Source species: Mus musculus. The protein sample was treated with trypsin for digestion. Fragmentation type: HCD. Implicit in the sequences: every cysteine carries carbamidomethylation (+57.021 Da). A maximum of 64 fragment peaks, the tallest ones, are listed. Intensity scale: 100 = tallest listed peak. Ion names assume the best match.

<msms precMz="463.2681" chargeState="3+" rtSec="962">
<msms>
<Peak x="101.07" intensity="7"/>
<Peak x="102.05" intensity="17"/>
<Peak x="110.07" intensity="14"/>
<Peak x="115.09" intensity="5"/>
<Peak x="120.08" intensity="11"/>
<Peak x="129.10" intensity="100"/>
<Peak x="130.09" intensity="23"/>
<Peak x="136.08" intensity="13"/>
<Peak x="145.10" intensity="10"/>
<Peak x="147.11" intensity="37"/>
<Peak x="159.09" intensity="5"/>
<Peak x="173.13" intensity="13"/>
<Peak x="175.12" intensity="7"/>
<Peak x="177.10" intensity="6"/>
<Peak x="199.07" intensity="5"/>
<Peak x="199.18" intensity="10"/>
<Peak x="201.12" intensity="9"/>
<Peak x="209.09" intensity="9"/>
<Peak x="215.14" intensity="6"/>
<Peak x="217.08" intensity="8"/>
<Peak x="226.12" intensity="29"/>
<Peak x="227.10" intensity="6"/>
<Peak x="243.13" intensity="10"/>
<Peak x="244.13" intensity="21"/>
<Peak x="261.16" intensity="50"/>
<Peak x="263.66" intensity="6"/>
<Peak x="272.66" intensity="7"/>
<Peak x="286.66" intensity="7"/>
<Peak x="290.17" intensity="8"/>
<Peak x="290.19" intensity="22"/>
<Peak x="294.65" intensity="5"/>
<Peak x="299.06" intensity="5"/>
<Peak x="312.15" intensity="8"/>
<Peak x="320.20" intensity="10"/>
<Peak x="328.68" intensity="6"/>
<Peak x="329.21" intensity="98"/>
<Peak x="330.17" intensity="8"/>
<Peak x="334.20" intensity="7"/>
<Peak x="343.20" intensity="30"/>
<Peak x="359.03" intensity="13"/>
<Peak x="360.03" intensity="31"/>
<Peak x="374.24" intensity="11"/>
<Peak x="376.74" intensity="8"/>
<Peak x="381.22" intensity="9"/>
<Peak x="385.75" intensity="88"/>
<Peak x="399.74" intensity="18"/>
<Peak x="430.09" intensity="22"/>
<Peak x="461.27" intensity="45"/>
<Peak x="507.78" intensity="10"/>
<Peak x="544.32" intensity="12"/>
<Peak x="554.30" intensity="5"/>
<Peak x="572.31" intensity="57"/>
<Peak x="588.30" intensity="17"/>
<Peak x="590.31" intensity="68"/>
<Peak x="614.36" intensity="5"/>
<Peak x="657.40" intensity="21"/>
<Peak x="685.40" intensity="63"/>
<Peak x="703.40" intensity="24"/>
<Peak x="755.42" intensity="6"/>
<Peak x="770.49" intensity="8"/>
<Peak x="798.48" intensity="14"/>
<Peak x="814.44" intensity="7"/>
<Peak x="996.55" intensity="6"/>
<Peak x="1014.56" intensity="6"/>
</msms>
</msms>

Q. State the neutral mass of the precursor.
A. 1386.782 Da, which is the difference m/z − 1.00728 multiplied by 3.

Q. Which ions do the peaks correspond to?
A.
147.11: y1 +K
261.16: y2 +N
374.24: y3 +L
461.27: y4 +S
590.31: y5 +E
703.40: y6 +L
572.31: b5
286.66: b5++
685.40: b6 +L
343.20: b6++
798.48: b7 +L
399.74: b7++
1014.56: b9 +ES
507.78: b9++
129.10: y1-H2O
130.09: y1-NH3
244.13: y2-NH3
554.30: b5-H2O
334.20: b6-H2O++
996.55: b9-H2O
544.32: a5
657.40: a6
770.49: a7
173.13: internal-SL-CO
199.07: internal-SE-H2O
201.12: internal-SL
215.14: internal-EL-CO
217.08: internal-SE
243.13: internal-EL
312.15: internal-SEL-H2O
330.17: internal-SEL
102.05: imm(E)

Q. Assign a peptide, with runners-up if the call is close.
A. AKRSELLESLNK
Assignment confidence: 99%

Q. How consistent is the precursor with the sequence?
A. The theoretical value, m/z 463.2683, yields a relative error of -0.4 ppm.

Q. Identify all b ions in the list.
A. b5, b6, b7 and b9.